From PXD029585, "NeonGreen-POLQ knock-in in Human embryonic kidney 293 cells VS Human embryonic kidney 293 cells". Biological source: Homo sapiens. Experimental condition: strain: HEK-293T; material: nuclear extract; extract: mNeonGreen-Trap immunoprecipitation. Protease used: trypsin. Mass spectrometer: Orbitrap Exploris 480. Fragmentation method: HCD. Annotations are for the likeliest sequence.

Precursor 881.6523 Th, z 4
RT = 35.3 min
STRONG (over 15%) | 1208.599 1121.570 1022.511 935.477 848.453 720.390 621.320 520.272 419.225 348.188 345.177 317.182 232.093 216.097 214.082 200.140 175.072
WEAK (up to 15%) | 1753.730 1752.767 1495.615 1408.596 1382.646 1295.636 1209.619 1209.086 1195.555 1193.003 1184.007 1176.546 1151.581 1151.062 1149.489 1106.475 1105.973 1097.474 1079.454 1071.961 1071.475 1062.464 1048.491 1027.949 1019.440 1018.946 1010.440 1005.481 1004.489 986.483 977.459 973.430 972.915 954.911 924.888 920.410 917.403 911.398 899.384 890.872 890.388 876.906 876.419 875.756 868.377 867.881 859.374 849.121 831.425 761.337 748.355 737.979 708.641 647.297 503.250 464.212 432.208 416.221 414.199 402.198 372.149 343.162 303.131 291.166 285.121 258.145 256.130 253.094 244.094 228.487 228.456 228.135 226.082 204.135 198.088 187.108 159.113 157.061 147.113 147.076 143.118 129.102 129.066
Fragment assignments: 147.113 = y1 +K, 204.135 = y2 +G, 291.166 = y3 +S, 348.188 = y4 +G, 419.225 = y5 +A, 520.272 = y6 +T, 621.320 = y7 +T, 720.390 = y8 +V, 848.453 = y9 +Q, 935.477 = y10 +S, 1022.511 = y11 +S, 1121.570 = y12 +V, 1208.599 = y13 +S, 1295.636 = y14 +S, 175.072 = b2 +SS, 232.093 = b3 +G, 345.177 = b4 +I, 432.208 = b5 +S, 647.297 = b7 +SQ, 761.337 = b8 +N, 1752.767 = b18, 920.410 = b19²⁺ +S, 1027.949 = b21²⁺ +SQ, 1071.475 = b22²⁺ +S, 129.102 = y1-H2O, 187.108 = y2-NH3, 402.198 = y5-NH3, 503.250 = y6-NH3, 831.425 = y9-NH3, 416.221 = y9-NH3²⁺, 1004.489 = y11-H2O, 1005.481 = y11-NH3, 157.061 = b2-H2O, 214.082 = b3-H2O, 414.199 = b5-H2O, 917.403 = b10-H2O, 1019.440 = b11-NH3, 1106.475 = b12-NH3, 867.881 = b18-H2O²⁺, 868.377 = b18-NH3²⁺, 911.398 = b19-H2O²⁺, 954.911 = b20-H2O²⁺, 1018.946 = b21-H2O²⁺, 1062.464 = b22-H2O²⁺, 1105.973 = b23-H2O²⁺, 1149.489 = b24-H2O²⁺, 1193.003 = b25-H2O²⁺, 147.076 = a2, 317.182 = a4, 129.066 = int(AG), 198.088 = int(SQ-H2O), 200.140 = int(QV-CO), 216.097 = int(SQ), 228.135 = int(QV), 258.145 = int(SGI), 285.121 = int(SSQ-H2O), 303.131 = int(SSQ)
Candidate: SSGISSQNSSTSDGDRSVSSQSSSSVSSQVTTAGSGK
Assignment confidence: 99%
Alternative assignments: n/a
Mods: none; Share of listed intensity explained: 76%; Backbone bonds with an ion: 24 of 36; Protein match: CDKN2A-interacting protein (CDKN2AIP, Q9NXV6); Location: 193-229; Species: Homo sapiens; Precursor neutral mass: 3522.580 Da